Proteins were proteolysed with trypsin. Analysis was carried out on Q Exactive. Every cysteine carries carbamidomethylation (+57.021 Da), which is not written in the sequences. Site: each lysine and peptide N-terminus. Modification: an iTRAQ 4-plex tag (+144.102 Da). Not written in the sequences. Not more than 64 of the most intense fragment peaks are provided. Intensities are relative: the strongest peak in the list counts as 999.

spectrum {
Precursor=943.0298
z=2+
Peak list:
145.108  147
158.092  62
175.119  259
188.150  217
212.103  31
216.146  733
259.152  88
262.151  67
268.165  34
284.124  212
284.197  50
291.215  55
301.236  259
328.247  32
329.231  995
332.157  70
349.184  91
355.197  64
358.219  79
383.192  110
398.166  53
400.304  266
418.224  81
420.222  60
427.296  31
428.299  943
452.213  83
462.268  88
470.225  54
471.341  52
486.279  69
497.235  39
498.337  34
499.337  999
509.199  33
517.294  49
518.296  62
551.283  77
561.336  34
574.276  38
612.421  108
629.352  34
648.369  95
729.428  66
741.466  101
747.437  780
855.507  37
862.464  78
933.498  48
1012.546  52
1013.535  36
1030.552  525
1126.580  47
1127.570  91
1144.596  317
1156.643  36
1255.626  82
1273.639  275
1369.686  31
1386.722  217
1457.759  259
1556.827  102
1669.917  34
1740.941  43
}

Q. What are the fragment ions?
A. 145.108 = tag ion; 158.092 = y1-NH3; 175.119 = y1; 188.150 = a1; 212.103 = internal NP; 216.146 = b1; 262.151 = y2; 284.124 = internal PAD; 284.197 = internal IVA; 301.236 = a2; 329.231 = b2; 332.157 = y3-NH3; 349.184 = y3; 383.192 = internal PADV; 398.166 = internal NPAD; 400.304 = a3; 428.299 = b3; 462.268 = y4; 470.225 = internal PADVS; 471.341 = a4; 499.337 = b4; 561.336 = y5; 612.421 = b5; 648.369 = y6; 729.428 = y7-H2O; 741.466 = b6; 747.437 = y7; 855.507 = b7; 862.464 = y8; 933.498 = y9; 1012.546 = y10-H2O; 1013.535 = y10-NH3; 1030.552 = y10; 1126.580 = y11-H2O; 1127.570 = y11-NH3; 1144.596 = y11; 1255.626 = y12-H2O; 1273.639 = y12; 1369.686 = y13-NH3; 1386.722 = y13; 1457.759 = y14; 1556.827 = y15; 1669.917 = y16

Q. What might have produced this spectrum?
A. {"AIVAIENPADVSVISSR": "99%"}